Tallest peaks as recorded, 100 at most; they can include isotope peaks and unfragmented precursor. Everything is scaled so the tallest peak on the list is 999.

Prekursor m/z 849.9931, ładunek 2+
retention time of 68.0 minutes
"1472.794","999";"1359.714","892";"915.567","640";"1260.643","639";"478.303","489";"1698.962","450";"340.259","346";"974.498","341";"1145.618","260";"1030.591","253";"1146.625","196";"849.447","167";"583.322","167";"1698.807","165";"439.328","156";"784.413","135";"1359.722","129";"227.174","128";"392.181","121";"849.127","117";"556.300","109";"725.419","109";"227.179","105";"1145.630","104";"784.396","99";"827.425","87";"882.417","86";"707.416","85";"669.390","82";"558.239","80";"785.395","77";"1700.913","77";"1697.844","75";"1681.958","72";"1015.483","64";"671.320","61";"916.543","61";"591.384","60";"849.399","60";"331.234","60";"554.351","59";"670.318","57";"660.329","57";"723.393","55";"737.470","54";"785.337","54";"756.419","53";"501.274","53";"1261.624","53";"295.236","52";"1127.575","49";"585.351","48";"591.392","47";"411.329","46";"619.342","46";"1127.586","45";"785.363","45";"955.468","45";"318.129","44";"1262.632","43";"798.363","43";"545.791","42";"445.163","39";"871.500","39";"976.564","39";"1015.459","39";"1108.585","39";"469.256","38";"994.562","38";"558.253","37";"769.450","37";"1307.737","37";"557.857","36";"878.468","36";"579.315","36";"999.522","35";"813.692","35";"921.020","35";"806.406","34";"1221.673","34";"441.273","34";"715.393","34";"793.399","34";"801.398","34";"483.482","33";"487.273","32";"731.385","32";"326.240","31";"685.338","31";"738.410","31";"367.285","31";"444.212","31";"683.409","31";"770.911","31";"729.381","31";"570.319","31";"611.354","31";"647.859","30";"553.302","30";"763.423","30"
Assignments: y13 1472.794, y12 1359.714, y8 915.567, y11 1260.643, y4 478.303, parent 1698.962, b3 340.259, y10 1145.618, y9 1030.591, y10+i 1146.625, b4 439.328, b7 784.413, b2 227.174, b6 669.390, y5 591.384, y3 331.234, b5 554.351, a7 756.419, b10 1108.585, b11 1221.673, int LIVD 441.273
Shortlist:
- ILIVDDDPLNIFALK: 0.99
PTMs: none | Intensity explained: 56% | Bonds covered: 9 of 14 | From protein: Response regulator (D1632_09585, A0A3M7LCX6) | Taxon: Chryseobacterium nematophagum | Residues the ladder does not order: P8-N10, A13-K15

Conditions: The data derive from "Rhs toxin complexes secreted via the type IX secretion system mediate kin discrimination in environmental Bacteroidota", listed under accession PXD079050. The sample under study is from Chryseobacterium nematophagum. Experimental condition: material: culture supernatant (secreted proteins); time: overnight culture; extract: TCA precipitation. The digestion used trypsin. Recorded on timsTOF HT.